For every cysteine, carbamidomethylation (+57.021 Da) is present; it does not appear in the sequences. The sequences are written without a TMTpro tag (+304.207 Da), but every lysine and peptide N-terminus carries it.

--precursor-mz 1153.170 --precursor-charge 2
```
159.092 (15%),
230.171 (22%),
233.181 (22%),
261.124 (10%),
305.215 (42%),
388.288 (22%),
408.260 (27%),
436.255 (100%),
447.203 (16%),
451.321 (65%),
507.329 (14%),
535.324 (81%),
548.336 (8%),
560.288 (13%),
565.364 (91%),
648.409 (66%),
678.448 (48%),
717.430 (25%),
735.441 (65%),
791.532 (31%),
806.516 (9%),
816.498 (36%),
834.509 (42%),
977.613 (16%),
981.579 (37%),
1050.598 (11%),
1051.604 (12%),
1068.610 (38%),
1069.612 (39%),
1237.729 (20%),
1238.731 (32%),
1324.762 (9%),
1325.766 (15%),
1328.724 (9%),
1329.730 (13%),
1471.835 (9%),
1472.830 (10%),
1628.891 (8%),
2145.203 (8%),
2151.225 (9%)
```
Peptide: MVLSVFSPYWLINK (confident, 99%)
Molecular formula: C99[13C]14H175N19[15N]4O25S
Calculated mass: 2304.3201 Da
Matched intensity: 88%
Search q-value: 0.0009
Species: Homo sapiens
Neutral mass: 2304.325 Da
Order not fixed by the main ion series: P8-Y9
Marked peaks:
```
159.092 (15%) = immonium W,
230.171 (22%) = ?,
233.181 (22%) = ?,
261.124 (10%) = int(PY),
305.215 (42%) = intact tag,
388.288 (22%) = ?,
408.260 (27%) = a1,
436.255 (100%) = b1,
447.203 (16%) = int(PYW),
451.321 (65%) = y1,
507.329 (14%) = a2,
535.324 (81%) = b2,
548.336 (8%) = y2-NH3,
560.288 (13%) = int(PYWL),
565.364 (91%) = y2,
648.409 (66%) = b3,
678.448 (48%) = y3,
717.430 (25%) = b4-H2O,
735.441 (65%) = b4,
791.532 (31%) = y4,
806.516 (9%) = a5,
816.498 (36%) = b5-H2O,
834.509 (42%) = b5,
977.613 (16%) = y5,
981.579 (37%) = b6,
1050.598 (11%) = b7-H2O,
1051.604 (12%) = b7-H2O isotope,
1068.610 (38%) = b7,
1069.612 (39%) = b7 isotope,
1237.729 (20%) = y7,
1238.731 (32%) = ?,
1324.762 (9%) = y8,
1325.766 (15%) = ?,
1328.724 (9%) = b9,
1329.730 (13%) = b9 isotope,
1471.835 (9%) = y9,
1472.830 (10%) = y9 isotope,
1628.891 (8%) = ?,
2145.203 (8%) = ?,
2151.225 (9%) = ?
```

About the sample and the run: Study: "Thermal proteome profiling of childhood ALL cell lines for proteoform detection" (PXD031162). Origin (species): Homo sapiens. Experimental condition: material: cells; health: childhood B cell precursor acute lymphoblastic leukemia; extract: soluble protein after heat treatment; fraction: 56. Protein digestion was performed with trypsin. Precursors were fragmented using HCD; instrument: Q Exactive HF.